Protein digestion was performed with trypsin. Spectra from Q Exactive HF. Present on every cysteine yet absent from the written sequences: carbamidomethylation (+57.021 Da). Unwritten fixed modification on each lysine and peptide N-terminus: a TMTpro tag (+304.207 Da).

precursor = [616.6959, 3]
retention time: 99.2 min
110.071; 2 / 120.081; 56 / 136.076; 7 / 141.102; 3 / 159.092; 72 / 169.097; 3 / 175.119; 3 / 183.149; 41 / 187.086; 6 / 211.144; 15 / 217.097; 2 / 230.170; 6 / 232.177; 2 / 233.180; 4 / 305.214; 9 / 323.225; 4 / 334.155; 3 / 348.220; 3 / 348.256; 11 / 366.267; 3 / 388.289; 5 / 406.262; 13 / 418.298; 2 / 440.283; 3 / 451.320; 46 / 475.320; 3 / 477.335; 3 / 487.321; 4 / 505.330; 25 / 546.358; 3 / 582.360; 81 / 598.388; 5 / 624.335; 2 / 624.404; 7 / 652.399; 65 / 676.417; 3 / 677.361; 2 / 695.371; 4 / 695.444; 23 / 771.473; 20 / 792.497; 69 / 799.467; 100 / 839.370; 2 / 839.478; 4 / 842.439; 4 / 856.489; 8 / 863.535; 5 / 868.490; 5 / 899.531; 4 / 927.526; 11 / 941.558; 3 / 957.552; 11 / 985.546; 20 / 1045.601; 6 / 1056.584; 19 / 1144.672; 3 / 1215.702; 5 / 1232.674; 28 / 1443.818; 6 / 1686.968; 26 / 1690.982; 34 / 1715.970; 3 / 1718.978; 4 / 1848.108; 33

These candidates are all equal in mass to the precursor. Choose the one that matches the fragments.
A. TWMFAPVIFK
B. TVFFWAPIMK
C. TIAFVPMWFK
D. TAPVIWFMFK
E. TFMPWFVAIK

B, namely TVFFWAPIMK. Count the b and y ions that match: 3 for A, 11 for B, 3 for C, 3 for D and 2 for E.

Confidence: 99%
Annotated peaks: 120.081 = imm(F), 141.102 = internal AP-CO, 159.092 = imm(W), 169.097 = internal AP, 183.149 = internal PI-CO, 211.144 = internal PI, 305.214 = cleaved tag, 334.155 = internal FW, 406.262 = b1, 451.320 = y1, 477.335 = a2, 487.321 = b2-H2O, 505.330 = b2, 582.360 = y2, 624.404 = a3, 652.399 = b3, 695.444 = y3, 771.473 = a4, 792.497 = y4, 799.467 = b4, 863.535 = y5, 957.552 = a5, 985.546 = b5, 1056.584 = b6